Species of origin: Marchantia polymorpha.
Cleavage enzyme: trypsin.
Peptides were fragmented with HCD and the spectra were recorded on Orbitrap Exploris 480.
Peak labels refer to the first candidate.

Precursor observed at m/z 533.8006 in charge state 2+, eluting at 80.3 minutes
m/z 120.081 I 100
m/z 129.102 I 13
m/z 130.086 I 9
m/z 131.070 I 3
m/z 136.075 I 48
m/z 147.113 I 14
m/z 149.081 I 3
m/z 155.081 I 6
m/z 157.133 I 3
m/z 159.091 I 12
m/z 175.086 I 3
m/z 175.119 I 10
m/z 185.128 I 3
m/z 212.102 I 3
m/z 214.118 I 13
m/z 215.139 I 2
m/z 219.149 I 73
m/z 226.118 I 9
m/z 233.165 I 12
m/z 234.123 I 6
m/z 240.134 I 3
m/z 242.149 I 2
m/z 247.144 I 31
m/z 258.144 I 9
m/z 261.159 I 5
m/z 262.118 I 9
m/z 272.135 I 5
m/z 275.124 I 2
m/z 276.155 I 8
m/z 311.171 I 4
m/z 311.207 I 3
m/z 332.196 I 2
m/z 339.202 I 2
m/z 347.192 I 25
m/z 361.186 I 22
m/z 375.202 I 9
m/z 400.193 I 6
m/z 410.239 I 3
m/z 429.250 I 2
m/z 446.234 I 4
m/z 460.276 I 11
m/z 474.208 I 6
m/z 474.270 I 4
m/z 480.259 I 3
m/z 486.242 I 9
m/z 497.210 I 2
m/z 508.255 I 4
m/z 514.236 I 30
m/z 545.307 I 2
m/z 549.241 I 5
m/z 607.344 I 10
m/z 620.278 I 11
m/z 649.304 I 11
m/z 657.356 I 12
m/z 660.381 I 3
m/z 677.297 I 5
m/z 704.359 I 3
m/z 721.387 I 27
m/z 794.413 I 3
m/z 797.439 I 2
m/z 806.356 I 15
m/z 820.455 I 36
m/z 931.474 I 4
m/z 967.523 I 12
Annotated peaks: y1 +K 147.11, y2 +E 276.16, y3 +A 347.19, y4 +I 460.28, y5 +F 607.34, y6 +N 721.39, y7 +V 820.46, y8 +F 967.52, b2 +VF 247.14, y1-H2O 129.10, y1-NH3 130.09, y2-H2O 258.14, y6-NH3 704.36, a2 219.15, IA-CO internal 157.13, IA internal 185.13, VN internal 214.12, FI-CO internal 233.17, NF-CO internal 234.12, FI internal 261.16, NF internal 262.12, FIA internal 332.20, FVN internal 361.19, NFI internal 375.20, VNFI internal 474.27, FVNF internal 508.26, F immonium 120.08
Top candidate: VFVNFIAEK
Assignment confidence: near certain, 99%
Matched intensity: 65%
Probably mixed in: RDQNYPGAIAIHHPNVAEK [z=4] - b2 272.14, b3 400.19, b4 514.24, y6 657.36, b5 677.30, y7 794.41, y8 931.47